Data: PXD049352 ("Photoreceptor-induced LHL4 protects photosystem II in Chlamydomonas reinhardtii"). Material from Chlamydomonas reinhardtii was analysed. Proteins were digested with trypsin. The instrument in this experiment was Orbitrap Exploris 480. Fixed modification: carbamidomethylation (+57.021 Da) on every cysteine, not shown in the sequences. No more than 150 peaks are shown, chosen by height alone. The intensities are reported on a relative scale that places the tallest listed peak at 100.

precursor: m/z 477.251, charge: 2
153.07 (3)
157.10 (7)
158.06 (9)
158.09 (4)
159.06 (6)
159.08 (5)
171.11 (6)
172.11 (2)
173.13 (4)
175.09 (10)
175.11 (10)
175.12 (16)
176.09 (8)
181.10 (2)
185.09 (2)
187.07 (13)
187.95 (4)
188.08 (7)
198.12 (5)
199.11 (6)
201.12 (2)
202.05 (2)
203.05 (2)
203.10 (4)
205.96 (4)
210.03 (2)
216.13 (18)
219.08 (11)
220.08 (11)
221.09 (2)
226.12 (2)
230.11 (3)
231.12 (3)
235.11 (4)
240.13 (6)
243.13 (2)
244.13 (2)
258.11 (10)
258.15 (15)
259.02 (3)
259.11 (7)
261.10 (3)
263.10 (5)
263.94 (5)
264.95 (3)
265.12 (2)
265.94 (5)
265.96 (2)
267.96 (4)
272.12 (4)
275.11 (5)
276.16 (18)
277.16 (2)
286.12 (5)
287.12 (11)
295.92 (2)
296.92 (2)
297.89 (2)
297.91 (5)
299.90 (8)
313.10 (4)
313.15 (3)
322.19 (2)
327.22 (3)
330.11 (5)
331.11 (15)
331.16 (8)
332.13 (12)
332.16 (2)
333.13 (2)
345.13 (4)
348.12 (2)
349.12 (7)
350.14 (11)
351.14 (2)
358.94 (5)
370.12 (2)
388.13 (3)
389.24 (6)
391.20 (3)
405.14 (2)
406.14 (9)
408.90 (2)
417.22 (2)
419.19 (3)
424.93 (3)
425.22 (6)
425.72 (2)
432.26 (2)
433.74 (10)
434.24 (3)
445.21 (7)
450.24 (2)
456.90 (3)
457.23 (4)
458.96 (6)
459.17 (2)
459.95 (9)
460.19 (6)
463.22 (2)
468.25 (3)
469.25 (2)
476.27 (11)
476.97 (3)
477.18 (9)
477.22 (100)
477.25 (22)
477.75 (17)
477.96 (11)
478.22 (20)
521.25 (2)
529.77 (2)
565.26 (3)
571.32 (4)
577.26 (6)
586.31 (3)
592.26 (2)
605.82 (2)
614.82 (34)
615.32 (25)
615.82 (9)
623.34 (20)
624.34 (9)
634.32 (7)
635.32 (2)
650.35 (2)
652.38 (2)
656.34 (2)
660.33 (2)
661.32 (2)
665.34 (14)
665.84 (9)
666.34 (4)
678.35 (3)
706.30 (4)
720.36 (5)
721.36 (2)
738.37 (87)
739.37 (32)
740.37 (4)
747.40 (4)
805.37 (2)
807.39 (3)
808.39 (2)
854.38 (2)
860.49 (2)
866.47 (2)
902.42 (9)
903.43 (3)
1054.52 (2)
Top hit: SKDFSIEK
Probability: 99%
Mods: none; Chemical formula: C42H68N10O15; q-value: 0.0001; Measured neutral mass: 952.487 Da; Order not shown by the fragments: F4-S5
What each peak is:
ion	m/z
b2-H2O	198.12
b2-NH3	199.11
b2	216.13
y2-H2O	258.15
y2	276.16
y2 13C	277.16
b3-H2O	313.15
b3	331.16
int(DFS-H2O)	332.13
b3 13C	332.16
int(DFS-H2O) 13C	333.13
int(DFS)	350.14
int(DFS) 13C	351.14
y3	389.24
int(KDF)	391.20
y7-NH3(2+)	425.22
y7-NH3(2+) 13C	425.72
y7(2+)	433.74
y7(2+) 13C	434.24
int(DFSI)	463.22
parent-H2O(2+)	468.25
parent(2+)	477.25
parent(2+) 13C	477.75
b5	565.26
y5	623.34
y5 13C	624.34
a6	650.35
b6-H2O	660.33
b6-NH3	661.32
b6	678.35
y6-H2O	720.36
y6-H2O 13C	721.36
y6	738.37
y6 13C	739.37
y6 13C2	740.37
b7	807.39
b7 13C	808.39
y7	866.47
Probable second peptide in the scan: KAAGSGVLLSDKER (3+), giving y1 175.12, y3 432.26, b7 571.32, y5 634.32, y6 747.40, y7 860.49